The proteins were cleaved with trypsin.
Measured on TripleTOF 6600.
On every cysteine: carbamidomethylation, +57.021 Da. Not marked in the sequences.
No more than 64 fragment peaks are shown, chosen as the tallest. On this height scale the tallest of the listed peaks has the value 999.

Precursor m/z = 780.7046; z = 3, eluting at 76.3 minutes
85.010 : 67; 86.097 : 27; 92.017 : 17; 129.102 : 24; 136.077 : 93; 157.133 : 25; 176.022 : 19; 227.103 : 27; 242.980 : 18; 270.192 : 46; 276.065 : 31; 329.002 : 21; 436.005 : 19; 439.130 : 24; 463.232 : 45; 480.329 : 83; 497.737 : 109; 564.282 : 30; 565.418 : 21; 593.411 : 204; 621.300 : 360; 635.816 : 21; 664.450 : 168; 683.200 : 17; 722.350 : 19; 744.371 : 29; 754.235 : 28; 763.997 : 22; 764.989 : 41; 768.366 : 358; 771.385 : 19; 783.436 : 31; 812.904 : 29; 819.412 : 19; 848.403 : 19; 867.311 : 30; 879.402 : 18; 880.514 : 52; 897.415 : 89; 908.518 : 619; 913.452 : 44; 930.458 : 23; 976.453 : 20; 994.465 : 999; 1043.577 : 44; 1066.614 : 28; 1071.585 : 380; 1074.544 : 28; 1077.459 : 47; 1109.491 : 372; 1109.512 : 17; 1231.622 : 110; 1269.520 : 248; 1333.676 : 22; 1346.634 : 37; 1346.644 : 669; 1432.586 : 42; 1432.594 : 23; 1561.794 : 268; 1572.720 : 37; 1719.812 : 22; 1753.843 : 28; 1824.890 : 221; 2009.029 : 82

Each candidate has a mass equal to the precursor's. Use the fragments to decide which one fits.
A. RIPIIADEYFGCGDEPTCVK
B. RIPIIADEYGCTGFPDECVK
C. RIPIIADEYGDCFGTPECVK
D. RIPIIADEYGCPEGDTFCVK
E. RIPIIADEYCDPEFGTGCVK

E fits best.

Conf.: 99%
Matched peaks:
463.232: y4+
564.282: y5+
621.300: y6+
768.366: y7+
897.415: y8+
994.465: y9+
497.737: y9++
1109.491: y10+
1269.520: y11+
1432.586: y12+
270.192: b2+
480.329: b4+
593.411: b5+
664.450: b6+
908.518: b8+
1071.585: b9+
1231.622: b10+
1346.644: b11+
722.350: b12++
1572.720: b13+
1719.812: b14+
129.102: y1-H2O+
879.402: y8-H2O+
976.453: y9-H2O+
565.418: a5+
227.103: internal PE
276.065: internal CD
439.130: internal YCD
86.097: imm L/I
136.077: imm Y